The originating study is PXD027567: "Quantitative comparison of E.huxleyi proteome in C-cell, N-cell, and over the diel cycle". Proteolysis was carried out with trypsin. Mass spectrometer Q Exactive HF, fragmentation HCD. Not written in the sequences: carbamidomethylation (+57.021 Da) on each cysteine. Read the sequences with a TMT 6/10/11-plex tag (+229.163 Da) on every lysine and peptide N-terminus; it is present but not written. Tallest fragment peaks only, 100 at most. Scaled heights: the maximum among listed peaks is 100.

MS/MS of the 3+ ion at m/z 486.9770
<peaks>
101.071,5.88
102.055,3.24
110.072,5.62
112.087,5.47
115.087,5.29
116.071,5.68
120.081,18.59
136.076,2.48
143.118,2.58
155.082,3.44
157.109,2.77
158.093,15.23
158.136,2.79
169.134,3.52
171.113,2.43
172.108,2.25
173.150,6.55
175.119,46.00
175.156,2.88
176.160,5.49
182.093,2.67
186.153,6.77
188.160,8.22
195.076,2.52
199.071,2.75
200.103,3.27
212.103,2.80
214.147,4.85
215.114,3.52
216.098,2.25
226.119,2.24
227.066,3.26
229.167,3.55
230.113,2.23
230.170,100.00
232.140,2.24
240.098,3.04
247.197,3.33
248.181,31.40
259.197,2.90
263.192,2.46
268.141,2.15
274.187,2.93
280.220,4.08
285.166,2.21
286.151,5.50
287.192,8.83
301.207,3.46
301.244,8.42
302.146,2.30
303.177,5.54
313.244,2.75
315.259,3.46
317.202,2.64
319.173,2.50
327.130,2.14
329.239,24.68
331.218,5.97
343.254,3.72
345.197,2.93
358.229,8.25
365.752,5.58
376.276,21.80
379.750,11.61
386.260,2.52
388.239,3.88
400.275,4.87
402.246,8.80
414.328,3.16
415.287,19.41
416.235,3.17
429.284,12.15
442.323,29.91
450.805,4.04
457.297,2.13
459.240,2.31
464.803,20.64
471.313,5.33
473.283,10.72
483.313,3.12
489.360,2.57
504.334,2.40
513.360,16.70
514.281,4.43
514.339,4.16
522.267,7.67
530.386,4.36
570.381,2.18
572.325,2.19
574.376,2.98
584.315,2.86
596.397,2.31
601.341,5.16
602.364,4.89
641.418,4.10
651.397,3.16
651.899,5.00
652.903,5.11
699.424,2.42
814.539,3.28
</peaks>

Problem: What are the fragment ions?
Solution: y1 175.119, y2 232.140, y3 319.173, y6 602.364, b3^2 379.750, b4^2 429.284, b5^2 464.803, b6^2 514.339, y1-18 157.109, y1-17 158.093, y2-17 215.114, y3-17 302.146, Imm-R-17 112.087, cleaved tag 230.170

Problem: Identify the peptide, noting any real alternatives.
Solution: KGNVAVLSGR (prob. 99%)

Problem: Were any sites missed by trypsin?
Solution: Yes, 1; the enzyme did not cut after K1.

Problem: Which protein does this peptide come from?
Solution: Acetyl-CoA carboxylase (EHUX00137_LOCUS14817, A0A7S3S6L0), residues 265 to 274; it is shared, with other genes numbering 2.